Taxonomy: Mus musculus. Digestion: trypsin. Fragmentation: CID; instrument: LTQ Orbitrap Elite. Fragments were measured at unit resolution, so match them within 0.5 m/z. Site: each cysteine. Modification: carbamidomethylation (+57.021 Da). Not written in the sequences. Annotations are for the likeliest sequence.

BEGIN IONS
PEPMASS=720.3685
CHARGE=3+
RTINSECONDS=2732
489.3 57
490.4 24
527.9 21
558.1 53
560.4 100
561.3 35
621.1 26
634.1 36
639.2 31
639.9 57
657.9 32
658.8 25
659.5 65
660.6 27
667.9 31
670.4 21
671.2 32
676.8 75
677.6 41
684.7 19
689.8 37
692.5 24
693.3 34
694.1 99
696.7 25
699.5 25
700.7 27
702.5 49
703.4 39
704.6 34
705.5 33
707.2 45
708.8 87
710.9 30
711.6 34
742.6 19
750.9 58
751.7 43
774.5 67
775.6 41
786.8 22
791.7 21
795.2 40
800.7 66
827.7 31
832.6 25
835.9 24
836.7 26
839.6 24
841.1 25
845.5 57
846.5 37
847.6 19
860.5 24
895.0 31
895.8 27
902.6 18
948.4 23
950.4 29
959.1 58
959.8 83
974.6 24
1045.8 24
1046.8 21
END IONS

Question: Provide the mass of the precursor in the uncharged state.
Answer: That works out to 2158.084 Da: (m/z − 1.00728) × 3.

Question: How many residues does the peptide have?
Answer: 20 residues long.

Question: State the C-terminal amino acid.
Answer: It is arginine (R).

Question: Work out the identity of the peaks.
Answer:
489.3  y4
490.4  y4 iso1
558.1  b10^2+
560.4  y5
561.3  y5 iso1
657.9  b12^2+
659.5  y6
660.6  y6 iso1
693.3  b13^2+
699.5  b6
750.9  b14^2+
774.5  y7
775.6  y7 iso1
795.2  y15^2+
800.7  b15^2+
835.9  b16^2+
845.5  y8
846.5  y8 iso1
895.0  y17^2+
959.1  y18^2+
974.6  y9

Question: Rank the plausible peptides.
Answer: LEQAEKKATDAEADVASLNR - 0.99

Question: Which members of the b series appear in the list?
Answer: b6, b10, b12, b13, b14, b15 and b16.

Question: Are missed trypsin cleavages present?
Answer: Yes, 2; the enzyme did not cut after K6 and K7.

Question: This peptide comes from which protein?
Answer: Tropomyosin beta chain (Tpm2, P58774), residues 71 to 90.